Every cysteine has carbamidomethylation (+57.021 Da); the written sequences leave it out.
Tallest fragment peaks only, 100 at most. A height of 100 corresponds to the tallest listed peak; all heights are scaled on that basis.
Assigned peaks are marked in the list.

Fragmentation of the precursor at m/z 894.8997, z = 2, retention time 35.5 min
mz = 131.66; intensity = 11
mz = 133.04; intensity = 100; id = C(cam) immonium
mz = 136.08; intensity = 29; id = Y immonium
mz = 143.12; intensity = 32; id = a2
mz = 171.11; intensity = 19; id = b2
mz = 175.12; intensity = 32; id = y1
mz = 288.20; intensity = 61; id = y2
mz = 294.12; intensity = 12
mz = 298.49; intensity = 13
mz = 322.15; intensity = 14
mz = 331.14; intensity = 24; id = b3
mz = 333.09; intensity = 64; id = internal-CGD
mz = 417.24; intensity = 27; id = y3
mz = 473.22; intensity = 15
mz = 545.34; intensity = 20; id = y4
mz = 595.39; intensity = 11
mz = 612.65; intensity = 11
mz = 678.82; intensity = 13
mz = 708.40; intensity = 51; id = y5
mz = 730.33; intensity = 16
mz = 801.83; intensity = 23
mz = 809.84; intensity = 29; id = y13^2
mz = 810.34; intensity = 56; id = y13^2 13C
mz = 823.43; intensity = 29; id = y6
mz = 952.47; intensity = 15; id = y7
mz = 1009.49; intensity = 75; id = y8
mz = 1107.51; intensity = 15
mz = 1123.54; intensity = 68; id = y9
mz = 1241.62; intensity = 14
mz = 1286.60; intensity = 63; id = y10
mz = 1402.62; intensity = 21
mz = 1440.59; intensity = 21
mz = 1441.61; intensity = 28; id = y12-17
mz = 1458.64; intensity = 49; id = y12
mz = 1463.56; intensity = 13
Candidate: GLCGDYNGEDYKELR
Match probability: 0.99
PTMs: only the fixed ones
Cleavages seen: 12 of 14
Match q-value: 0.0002
Protein: Vitellogenin-1-like isoform X1 (LOC116292966, A0A6P8HU09)
Precursor neutral mass: 1787.785 Da
Order taken from the database: G1-L2, G4-D5

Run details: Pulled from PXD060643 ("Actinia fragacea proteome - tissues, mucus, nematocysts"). The sample analysed here came from Actinia fragacea. The sample: material: nematocysts; extract: SDT buffer protein extract, trypsin digest. Proteolysis was carried out with trypsin. Analysis was carried out on Q Exactive HF.